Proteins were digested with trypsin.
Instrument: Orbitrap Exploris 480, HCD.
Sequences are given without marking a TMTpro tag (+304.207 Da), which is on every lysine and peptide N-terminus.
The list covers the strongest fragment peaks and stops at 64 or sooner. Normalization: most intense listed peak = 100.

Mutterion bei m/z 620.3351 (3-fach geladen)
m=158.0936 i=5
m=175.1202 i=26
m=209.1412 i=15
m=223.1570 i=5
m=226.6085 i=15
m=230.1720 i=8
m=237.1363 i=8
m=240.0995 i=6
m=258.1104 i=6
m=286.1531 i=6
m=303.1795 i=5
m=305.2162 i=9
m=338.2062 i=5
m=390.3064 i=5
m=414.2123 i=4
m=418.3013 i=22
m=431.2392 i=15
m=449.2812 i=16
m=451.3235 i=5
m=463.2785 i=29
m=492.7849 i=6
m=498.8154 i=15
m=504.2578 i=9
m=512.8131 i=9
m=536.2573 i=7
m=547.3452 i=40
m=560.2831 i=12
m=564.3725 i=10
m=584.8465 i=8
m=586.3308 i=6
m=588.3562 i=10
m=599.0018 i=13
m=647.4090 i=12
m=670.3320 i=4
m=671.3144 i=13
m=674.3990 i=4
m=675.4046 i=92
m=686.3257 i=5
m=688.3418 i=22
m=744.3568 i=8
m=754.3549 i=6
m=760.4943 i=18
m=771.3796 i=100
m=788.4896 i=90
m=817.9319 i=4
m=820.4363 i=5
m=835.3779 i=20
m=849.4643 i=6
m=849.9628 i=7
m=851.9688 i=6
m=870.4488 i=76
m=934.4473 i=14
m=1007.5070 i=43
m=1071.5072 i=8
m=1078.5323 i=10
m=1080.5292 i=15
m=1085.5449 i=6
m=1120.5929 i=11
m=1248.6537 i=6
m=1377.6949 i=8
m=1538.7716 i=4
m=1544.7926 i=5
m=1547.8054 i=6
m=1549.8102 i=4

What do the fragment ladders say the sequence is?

The precursor appears at m/z 620.3351 with charge 3+; its neutral mass is 1857.983 Da.

Take water plus a proton (19.018) as the start and read the y series from the C-terminus:
y1 175.1202: +156.1024 = R
y2 303.1795: +128.0593 = Q
y3 431.2392: +128.0597 = Q
y4 560.2831: +129.0439 = E
y5 688.3418: +128.0587 = Q
y6 835.3779: +147.0361 = M(+15.99)
y7 934.4473: +99.0694 = V
y8 1071.5072: +137.0599 = H
Whole peptide (MH+) minus the last y ion: 787.48 = unidentified residues

The b series is read from the N-terminus and starts from a proton (1.007):
b1 418.3013: +417.2940 = L/I with the terminal +304.21
b2 547.3452: +129.0439 = E
b3 675.4046: +128.0594 = Q
b4 788.4896: +113.0850 = L/I

LEQLHVM[Oxidation]QEQQR matches; calculated mass 1857.969 Da. The mass differences alone cannot distinguish L from I.

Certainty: secure, 99%
Ion assignments:
175.12: y1+
303.18: y2+
431.24: y3+
560.28: y4+
688.34: y5+
835.38: y6+
934.45: y7+
1071.51: y8+
536.26: y8++
418.30: b1+
547.35: b2+
675.40: b3+
788.49: b4+
463.28: b5++
512.81: b6++
586.33: b7++
158.09: y1-NH3+
286.15: y2-NH3+
414.21: y3-NH3+
670.33: y5-H2O+
671.31: y5-NH3+
771.38: y6-CH4SO+
870.45: y7-CH4SO+
1007.51: y8-CH4SO+
504.26: y8-CH4SO++
1120.59: y9-CH4SO+
1248.65: y10-CH4SO+
1377.69: y11-CH4SO+
390.31: a1+
647.41: a3+
760.49: a4+
599.00: parent-CH4SO+++
209.14: internal HV-CO
237.14: internal HV
240.10: internal EQ-H2O
258.11: internal EQ
305.22: tag ion